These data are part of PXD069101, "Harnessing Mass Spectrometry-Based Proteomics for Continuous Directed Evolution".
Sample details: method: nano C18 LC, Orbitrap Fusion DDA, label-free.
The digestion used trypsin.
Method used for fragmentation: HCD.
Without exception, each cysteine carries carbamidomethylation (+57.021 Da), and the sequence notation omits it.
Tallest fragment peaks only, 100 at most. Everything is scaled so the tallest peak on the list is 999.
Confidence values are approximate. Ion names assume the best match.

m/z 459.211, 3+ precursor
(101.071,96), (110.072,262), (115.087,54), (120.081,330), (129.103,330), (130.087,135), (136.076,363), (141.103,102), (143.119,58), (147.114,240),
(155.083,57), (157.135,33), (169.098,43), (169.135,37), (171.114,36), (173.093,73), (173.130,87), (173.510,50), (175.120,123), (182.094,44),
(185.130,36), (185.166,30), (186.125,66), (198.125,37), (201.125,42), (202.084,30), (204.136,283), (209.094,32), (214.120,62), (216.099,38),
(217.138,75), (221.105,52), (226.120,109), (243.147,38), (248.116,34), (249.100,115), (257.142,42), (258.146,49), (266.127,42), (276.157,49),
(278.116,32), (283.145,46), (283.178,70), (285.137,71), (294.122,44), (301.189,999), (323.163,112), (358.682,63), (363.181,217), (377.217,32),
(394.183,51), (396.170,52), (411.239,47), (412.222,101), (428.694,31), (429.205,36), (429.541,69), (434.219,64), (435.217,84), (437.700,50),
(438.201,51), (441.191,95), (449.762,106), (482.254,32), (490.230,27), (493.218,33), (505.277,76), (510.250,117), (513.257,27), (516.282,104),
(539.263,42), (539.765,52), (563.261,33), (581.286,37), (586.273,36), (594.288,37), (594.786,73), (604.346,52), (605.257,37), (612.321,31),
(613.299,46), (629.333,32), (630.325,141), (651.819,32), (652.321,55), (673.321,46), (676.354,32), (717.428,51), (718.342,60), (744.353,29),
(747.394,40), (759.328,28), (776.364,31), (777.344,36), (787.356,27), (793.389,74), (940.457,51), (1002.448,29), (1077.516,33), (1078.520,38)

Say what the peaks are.
147.114  y1
510.250  y4
673.321  y5
787.356  y6
394.183  y6++
243.147  b2
129.103  y1-H2O
130.087  y1-NH3
377.217  y3-H2O
226.120  b2-NH3
120.081  imm(F)
136.076  imm(Y)

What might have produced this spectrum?
KNCWNYDFTK
ID confidence: confident
Likely interfering peptide: APQHFYNSQPGK, 3+, precursor 458.56. Ions: b2 169.098, y2 204.136, y3 301.189, b5 581.286, y8 940.457, y9 1077.516